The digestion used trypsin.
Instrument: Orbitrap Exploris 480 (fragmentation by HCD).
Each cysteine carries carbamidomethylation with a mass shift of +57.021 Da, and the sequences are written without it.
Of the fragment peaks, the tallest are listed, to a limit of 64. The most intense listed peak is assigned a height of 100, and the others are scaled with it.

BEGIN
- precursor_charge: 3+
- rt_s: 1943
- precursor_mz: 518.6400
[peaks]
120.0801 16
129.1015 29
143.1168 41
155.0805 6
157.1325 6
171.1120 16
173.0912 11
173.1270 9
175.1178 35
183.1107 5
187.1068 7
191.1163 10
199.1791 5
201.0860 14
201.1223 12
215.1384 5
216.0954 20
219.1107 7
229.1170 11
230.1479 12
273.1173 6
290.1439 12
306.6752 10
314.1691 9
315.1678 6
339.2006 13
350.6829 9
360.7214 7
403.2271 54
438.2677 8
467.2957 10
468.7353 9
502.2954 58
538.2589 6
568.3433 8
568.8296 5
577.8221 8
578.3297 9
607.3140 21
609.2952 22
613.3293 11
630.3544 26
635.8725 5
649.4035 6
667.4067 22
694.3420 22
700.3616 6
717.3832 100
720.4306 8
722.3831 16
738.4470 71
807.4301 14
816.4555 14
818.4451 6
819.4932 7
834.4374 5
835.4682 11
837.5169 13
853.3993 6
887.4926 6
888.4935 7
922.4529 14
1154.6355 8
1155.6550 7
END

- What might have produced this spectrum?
  GLTKPGLAVSQVIDR - 99%

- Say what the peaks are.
  143.1168 → a2
155.0805 → int. PG
171.1120 → b2
175.1178 → y1
187.1068 → int. VS
201.1223 → int. ID-CO
215.1384 → int. LT
216.0954 → int. SQ
229.1170 → int. ID
230.1479 → int. TK
273.1173 → y2-NH3
290.1439 → y2
306.6752 → y5-H2O 2+
339.2006 → int. PGLA
350.6829 → y6-NH3 2+
360.7214 → b8-H2O 2+
403.2271 → y3
438.2677 → int. PGLAV
502.2954 → y4
577.8221 → y11 2+
613.3293 → y5-NH3
630.3544 → y5
649.4035 → b7-H2O
667.4067 → b7
700.3616 → y6-NH3
717.3832 → y6
720.4306 → b8-H2O
738.4470 → b8
816.4555 → y7
819.4932 → b9-H2O
837.5169 → b9
887.4926 → y8
1154.6355 → y11

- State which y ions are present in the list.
  y1, y2, y3, y4, y5, y6, y7, y8 and y11.